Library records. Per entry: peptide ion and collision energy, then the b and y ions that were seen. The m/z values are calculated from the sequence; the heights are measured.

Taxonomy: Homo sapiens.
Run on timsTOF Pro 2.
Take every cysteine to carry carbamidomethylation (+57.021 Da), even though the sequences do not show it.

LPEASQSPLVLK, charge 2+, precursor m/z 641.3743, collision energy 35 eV
340.187	576	b3
411.224	278	b4
498.256	541	b5
569.402	999	y5
656.434	659	y6
784.493	486	y7
871.525	569	y8
923.483	555	b9
942.562	368	y9
1022.552	472	b10
1071.604	312	y10

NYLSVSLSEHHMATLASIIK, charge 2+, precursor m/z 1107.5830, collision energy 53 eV
391.198	601	b3
745.482	479	y7
816.519	235	y8
1084.618	387	y10
1221.677	744	y11
1437.752	999	y13

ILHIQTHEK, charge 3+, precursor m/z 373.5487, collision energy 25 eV
364.234	474	b3
413.214	249	y3
446.735	999	y7^2
477.318	365	b4
503.277	482	y8^2
514.262	373	y4
642.321	245	y5
706.425	148	b6
755.405	544	y6
892.464	311	y7

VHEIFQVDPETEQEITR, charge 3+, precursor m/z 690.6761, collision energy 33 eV
237.135	330	b2
366.177	240	b3
377.698	488	b6^2
427.232	271	b7^2
438.725	700	y7^2
479.261	366	b4
484.745	289	b8^2
518.293	420	y4
533.272	41	b9^2
551.772	999	y9^2
597.793	402	b10^2
609.286	357	y10^2
626.330	610	b5
646.352	240	y5
648.317	448	b11^2
722.849	542	y12^2
754.388	873	b6
775.394	809	y6
841.389	506	b14^2
853.457	832	b7
876.442	800	y7
897.931	41	b15^2
968.484	895	b8
1005.485	375	y8
1102.537	493	y9
1194.579	199	b10
1217.564	108	y10
1295.627	249	b11
1316.633	95	y11

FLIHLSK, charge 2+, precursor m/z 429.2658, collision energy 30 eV
234.145	516	y2
347.229	999	y3
484.288	505	y4
597.372	301	y5
710.456	290	y6